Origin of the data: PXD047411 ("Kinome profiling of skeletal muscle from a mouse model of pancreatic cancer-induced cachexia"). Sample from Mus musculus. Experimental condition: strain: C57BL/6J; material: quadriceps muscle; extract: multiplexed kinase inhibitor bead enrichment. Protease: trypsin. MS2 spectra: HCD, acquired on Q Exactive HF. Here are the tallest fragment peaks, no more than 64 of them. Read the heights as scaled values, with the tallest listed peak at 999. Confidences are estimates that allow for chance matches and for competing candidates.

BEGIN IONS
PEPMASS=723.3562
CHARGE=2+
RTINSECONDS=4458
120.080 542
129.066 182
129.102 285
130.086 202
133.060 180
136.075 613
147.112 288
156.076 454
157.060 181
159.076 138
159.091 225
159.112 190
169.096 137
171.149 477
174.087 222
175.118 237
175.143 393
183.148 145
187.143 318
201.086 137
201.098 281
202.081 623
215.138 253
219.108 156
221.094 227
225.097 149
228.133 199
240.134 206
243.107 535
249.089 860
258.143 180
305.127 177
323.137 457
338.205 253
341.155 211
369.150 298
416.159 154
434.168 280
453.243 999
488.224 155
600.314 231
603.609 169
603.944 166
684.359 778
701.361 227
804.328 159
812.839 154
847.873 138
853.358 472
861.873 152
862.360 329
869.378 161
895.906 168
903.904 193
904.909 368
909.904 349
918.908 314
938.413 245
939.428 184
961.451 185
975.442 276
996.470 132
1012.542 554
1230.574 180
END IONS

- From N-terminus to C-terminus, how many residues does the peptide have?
  13 residues.

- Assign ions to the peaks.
  156.076 → y1 +H
243.107 → y2 +S
453.243 → y4 +PI
600.314 → y5 +F
701.361 → y6 +T
1012.542 → y9 +PTI
249.089 → b2 +M[Oxidation]T
434.168 → b4 +GQ
225.097 → y2-H2O
416.159 → b4-H2O
221.094 → a2
120.080 → F immonium

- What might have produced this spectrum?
    M[Oxidation]TGQPTITFPISH - very strong, 99%

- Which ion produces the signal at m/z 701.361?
  m/z 701.361 is assigned as y6, that is, the last 6 residues (TFPISH), charge 1+.